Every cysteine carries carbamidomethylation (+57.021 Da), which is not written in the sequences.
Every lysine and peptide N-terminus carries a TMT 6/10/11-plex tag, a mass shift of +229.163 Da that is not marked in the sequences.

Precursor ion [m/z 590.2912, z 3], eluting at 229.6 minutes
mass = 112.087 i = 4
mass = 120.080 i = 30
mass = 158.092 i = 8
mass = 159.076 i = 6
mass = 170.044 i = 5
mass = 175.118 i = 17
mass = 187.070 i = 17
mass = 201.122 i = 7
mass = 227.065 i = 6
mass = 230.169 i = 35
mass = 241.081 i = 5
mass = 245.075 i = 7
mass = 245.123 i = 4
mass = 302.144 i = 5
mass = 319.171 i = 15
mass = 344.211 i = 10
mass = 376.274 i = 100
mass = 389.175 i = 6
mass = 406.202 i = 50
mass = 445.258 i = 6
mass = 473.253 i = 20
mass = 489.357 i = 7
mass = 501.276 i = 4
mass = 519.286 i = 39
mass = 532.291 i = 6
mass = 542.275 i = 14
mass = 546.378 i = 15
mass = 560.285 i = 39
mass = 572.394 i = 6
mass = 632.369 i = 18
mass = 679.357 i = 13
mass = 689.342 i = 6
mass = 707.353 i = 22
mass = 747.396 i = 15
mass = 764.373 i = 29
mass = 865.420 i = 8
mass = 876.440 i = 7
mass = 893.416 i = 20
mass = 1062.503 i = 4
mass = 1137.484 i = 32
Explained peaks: 175.118 is y1 +R; 319.171 is y3 +GS; 406.202 is y4 +S; 519.286 is y5 +L; 632.369 is y6 +L; 747.396 is y7 +D; 876.440 is y8 +E; 1062.503 is y10 +GE; 344.211 is b1 +N; 473.253 is b2 +E; 560.285 is b3 +S; 707.353 is b4 +F; 764.373 is b5 +G; 893.416 is b6 +E; 1137.484 is b8 +ED; 158.092 is y1-NH3; 245.123 is y2-NH3; 302.144 is y3-NH3; 389.175 is y4-NH3; 501.276 is y5-H2O; 542.275 is b3-H2O; 689.342 is b4-H2O; 445.258 is a2; 532.291 is a3; 679.357 is a4; 865.420 is a6; 159.076 is int. GE-CO; 187.070 is int. GE; 201.122 is int. LS; 227.065 is int. ED-H2O; 245.075 is int. ED; 112.087 is Imm-R-NH3; 120.080 is Imm-F; 230.169 is whole tag
Proposed peptides:
* NESFGEEDLLSGSR, probability 99%
PTMs: only the fixed ones
Precursor mass error: +2.2 ppm
Cleavages seen: 12 of 13
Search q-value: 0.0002
Protein match: Cyclic nucleotide-binding domain-containing protein (CHLRE_08g367950v5, A0A2K3DH11)
Protein positions: 144-157
Observed mass: 1767.852 Da
Residues the ladder does not order: G12-S13

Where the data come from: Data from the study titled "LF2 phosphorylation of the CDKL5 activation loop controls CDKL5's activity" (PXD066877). The sample is from Chlamydomonas reinhardtii. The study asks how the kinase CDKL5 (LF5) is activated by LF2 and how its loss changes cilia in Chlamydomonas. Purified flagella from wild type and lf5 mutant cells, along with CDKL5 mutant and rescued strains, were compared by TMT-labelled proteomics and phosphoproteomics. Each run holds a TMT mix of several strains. The digestion used trypsin. The fragmentation method was HCD.